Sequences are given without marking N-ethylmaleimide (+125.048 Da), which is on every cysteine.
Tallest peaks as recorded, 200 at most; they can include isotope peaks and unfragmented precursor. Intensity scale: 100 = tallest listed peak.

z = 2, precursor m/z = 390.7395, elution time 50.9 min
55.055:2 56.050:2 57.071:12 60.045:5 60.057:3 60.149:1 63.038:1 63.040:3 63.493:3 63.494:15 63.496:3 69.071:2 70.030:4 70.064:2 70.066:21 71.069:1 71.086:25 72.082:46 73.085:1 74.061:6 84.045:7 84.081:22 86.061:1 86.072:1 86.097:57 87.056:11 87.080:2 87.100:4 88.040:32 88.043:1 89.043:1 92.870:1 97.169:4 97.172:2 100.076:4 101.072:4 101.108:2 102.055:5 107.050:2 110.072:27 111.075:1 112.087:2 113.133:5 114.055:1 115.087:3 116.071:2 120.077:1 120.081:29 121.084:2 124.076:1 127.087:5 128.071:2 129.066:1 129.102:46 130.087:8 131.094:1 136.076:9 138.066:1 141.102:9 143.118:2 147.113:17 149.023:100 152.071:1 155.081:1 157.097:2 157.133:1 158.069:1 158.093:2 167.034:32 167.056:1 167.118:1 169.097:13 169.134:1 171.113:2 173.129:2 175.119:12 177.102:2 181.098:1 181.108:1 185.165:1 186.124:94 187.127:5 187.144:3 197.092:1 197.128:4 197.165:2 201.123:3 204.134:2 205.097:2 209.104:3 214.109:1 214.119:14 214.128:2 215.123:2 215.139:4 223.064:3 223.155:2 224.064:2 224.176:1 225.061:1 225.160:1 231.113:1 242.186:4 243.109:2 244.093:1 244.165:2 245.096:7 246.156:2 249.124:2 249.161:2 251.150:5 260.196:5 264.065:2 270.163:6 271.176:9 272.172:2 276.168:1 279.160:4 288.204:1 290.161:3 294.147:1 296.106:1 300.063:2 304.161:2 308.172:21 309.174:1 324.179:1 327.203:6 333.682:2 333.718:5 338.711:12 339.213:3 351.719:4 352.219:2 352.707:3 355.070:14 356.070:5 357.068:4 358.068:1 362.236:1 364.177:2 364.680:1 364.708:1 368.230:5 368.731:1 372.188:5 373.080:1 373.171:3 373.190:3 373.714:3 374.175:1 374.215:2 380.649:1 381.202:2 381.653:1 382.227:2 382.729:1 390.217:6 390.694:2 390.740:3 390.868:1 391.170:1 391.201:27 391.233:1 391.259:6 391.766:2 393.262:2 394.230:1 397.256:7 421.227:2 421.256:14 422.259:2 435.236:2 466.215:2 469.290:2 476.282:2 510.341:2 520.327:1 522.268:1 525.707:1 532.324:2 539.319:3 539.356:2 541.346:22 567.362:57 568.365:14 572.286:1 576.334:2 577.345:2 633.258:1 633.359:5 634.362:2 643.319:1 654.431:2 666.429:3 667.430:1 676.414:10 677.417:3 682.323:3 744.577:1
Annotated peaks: immonium V (72.082); immonium V M+1 (73.085); immonium K-17 (84.081); immonium L/I (86.097); a1 (87.056); immonium L/I M+1 (87.100); immonium K (101.108); immonium H (110.072); immonium H M+1 (111.075); y1-18 (129.102); y1-17 (130.087); y1 (147.113); a2 (186.124); a2 M+1 (187.127); b2-17 (197.092); b2 (214.119); b2 M+1 (215.123); y2-18 (242.186); y2 (260.196); int GLH (308.172); int GLH M+1 (309.174); y6^2 (333.718); parent-17^2 (382.227); parent-17^2 M+1 (382.729); parent^2 (390.740); y3 (397.256); int GLHI (421.256); int GLHI M+1 (422.259); y4 (510.341); y5 (567.362); y5 M+1 (568.365); y6 (666.429); y6 M+1 (667.430)
Hits:
1. NVGLHIK [0.99]
Molecular formula: C35H61N11O9
Calculated mass: 779.4654 Da
Precursor error: -1.2 ppm
Intensity explained: 40%
Bond coverage: 6 of 6
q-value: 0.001
Observed mass: 779.464 Da

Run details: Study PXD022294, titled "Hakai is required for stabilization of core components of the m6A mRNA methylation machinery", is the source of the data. Origin (species): Drosophila melanogaster. The sample: strain: S2R+; material: cells; genotype: control knockdown (lacZ dsRNA). Proteins were proteolysed with trypsin. The fragmentation method was HCD, and the measurements were made on Q Exactive Plus.